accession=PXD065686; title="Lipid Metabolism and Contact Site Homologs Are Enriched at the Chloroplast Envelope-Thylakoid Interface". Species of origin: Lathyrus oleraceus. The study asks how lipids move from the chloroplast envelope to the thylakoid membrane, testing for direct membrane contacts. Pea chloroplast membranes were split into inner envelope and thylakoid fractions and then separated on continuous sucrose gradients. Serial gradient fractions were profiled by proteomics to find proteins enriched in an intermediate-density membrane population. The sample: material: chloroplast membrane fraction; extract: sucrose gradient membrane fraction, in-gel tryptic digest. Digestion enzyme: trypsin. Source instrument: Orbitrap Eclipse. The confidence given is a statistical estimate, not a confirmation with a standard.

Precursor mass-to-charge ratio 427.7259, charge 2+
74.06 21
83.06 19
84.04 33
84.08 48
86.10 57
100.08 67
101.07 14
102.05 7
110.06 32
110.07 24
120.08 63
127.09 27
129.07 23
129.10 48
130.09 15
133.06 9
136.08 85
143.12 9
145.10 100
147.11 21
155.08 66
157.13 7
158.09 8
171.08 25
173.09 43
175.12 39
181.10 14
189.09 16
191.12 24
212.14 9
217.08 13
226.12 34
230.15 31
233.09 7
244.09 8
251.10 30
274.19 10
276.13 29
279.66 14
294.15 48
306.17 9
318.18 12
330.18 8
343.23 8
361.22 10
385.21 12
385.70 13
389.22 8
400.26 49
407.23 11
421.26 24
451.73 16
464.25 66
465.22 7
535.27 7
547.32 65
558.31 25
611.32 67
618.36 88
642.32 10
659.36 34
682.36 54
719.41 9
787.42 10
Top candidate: ATAFGLM[+15.9949]K
Probability: 99%
PTMs: oxidation on M7
Matched intensity: 59%
Bonds covered: 6 of 7
Order taken from the database: A1-T2
What each peak is: 74.06: Imm-T, 84.08: Imm-K-NH3, 86.10: Imm-L/I, 120.08: Imm-F, 129.10: y1-H2O, 130.09: y1-NH3, 145.10: a2, 147.11: y1, 155.08: b2-H2O, 173.09: b2, 226.12: b3-H2O, 230.15: y2-CH4SO, 276.13: y2-H2O, 294.15: y2, 306.17: y5^2+, 318.18: FGL internal, 343.23: y3-CH4SO, 389.22: y3-H2O, 400.26: y4-CH4SO, 407.23: y3, 464.25: y4, 465.22: FGLM[+15.9949] internal, 547.32: y5-CH4SO, 611.32: y5, 618.36: y6-CH4SO, 682.36: y6, 719.41: y7-CH4SO